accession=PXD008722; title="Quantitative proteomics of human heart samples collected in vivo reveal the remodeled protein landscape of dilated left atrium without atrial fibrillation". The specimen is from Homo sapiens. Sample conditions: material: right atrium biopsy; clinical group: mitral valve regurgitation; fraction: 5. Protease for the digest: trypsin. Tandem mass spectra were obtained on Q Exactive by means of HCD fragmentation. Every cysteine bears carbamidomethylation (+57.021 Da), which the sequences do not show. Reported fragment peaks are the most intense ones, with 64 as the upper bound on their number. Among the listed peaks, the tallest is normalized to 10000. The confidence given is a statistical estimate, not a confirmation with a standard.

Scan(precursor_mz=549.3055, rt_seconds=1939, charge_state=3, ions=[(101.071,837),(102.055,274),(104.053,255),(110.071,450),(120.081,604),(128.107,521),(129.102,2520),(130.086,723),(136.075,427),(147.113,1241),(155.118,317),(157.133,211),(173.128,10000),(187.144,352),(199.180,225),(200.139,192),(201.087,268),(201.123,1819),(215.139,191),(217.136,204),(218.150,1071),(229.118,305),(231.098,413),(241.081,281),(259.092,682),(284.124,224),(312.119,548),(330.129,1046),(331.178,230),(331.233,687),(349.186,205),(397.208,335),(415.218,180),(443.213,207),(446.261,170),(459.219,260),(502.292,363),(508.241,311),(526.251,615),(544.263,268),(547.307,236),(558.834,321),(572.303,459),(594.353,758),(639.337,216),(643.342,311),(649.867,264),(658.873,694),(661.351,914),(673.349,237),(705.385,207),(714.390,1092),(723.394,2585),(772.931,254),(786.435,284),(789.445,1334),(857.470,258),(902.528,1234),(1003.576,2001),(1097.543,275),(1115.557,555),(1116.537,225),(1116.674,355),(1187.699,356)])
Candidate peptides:
1) TVEEALTIKNTDIAK: 99%
Modifications: none
Elemental formula: C71H124N18O26
Explained intensity: 79%
Backbone bonds with an ion: 14 of 14
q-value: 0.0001
Protein: Iron-sulfur cluster assembly enzyme ISCU (ISCU, Q9H1K1)
Residues: 113-127
Organism: Homo sapiens
Neutral mass: 1644.895 Da
Order not fixed by the main ion series: none
Matched peaks: 102.055 [imm(E)], 129.102 [y1-H2O], 130.086 [y1-NH3], 147.113 [y1], 173.128 [a2], 187.144 [int(LT-CO)], 200.139 [y2-H2O], 201.087 [int(EA)], 201.123 [b2], 215.139 [int(LT)], 218.150 [y2], 229.118 [int(VE)], 231.098 [int(EE-CO)], 241.081 [int(EE-H2O)], 259.092 [int(EE)], 312.119 [int(EEA-H2O)], 330.129 [int(EEA)], 331.178 [y6^2], 331.233 [y3], 415.218 [int(EALT)], 443.213 [int(EEAL)], 446.261 [y4], 459.219 [int(KNTD)], 502.292 [y9^2], 547.307 [y5], 558.834 [y10^2], 594.353 [y11^2], 649.867 [y12-H2O^2], 658.873 [y12^2], 661.351 [y6], 714.390 [y13-H2O^2], 723.394 [y13^2], 772.931 [y14^2], 789.445 [y7], 902.528 [y8], 1003.576 [y9], 1187.699 [y11]